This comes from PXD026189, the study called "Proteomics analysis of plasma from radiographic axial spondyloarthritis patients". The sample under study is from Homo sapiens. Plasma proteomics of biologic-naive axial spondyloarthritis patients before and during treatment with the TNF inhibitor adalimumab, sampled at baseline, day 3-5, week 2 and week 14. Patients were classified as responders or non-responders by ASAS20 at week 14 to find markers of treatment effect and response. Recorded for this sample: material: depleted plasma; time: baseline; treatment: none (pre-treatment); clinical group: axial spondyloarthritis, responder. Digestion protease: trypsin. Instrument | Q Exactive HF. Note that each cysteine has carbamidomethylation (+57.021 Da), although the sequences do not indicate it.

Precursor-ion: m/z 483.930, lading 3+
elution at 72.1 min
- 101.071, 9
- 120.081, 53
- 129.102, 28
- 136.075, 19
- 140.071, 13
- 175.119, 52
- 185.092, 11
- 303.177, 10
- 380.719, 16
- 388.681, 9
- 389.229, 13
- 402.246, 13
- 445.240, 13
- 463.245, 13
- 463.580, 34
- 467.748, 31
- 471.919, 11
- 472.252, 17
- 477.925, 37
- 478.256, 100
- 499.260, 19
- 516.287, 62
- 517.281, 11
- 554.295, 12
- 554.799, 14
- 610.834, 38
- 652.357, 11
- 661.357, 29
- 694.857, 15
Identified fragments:
478.256	precursor-NH3+++
516.287	y4
175.119	y1
610.834	y10++
477.925	precursor-H2O+++
661.357	y11++
499.260	y4-NH3
554.799	y9++ 13C
402.246	y3
554.295	y9++
652.357	y11-H2O++
303.177	y2
101.071	a1
Proposed peptide: QTIIVVLENVQR + a calcium ion in place of two protons (+37.947 Da) (site open), probability 0.90
Precursor neutral mass: 1448.768 Da